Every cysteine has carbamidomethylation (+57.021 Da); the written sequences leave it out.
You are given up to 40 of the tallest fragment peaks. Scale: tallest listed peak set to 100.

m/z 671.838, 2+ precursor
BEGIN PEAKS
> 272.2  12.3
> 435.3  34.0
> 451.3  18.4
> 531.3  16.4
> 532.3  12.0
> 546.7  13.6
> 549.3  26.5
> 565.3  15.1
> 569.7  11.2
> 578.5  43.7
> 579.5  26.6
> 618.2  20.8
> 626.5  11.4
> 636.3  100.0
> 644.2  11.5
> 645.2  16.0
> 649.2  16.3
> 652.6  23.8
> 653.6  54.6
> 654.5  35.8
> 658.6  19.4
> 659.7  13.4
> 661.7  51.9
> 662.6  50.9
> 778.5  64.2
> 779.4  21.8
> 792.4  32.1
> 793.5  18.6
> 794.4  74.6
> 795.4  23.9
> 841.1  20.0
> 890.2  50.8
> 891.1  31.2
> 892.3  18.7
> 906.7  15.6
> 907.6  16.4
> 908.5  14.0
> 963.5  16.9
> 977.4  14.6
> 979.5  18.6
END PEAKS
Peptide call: YSIGQP(ox)FVYPR (medium)
Matched peaks:
BEGIN PEAKS
> 272.2  12.3 y2
> 435.3  34.0 y3
> 451.3  18.4 ?
> 531.3  16.4 b5-18
> 532.3  12.0 ?
> 546.7  13.6 ?
> 549.3  26.5 b5
> 565.3  15.1 ?
> 569.7  11.2 ?
> 578.5  43.7 ?
> 579.5  26.6 ?
> 618.2  20.8 ?
> 626.5  11.4 ?
> 636.3  100.0 ?
> 644.2  11.5 ?
> 645.2  16.0 b6-17
> 649.2  16.3 ?
> 652.6  23.8 ?
> 653.6  54.6 ?
> 654.5  35.8 ?
> 658.6  19.4 ?
> 659.7  13.4 ?
> 661.7  51.9 ?
> 662.6  50.9 ?
> 778.5  64.2 ?
> 779.4  21.8 ?
> 792.4  32.1 ?
> 793.5  18.6 ?
> 794.4  74.6 y6
> 795.4  23.9 y6 13C
> 841.1  20.0 ?
> 890.2  50.8 ?
> 891.1  31.2 ?
> 892.3  18.7 ?
> 906.7  15.6 ?
> 907.6  16.4 ?
> 908.5  14.0 ?
> 963.5  16.9 ?
> 977.4  14.6 ?
> 979.5  18.6 y8
END PEAKS

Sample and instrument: The digest was prepared with trypsin. Instrument: LTQ Orbitrap Velos. Fragments were measured at unit resolution, so match them within 0.5 m/z.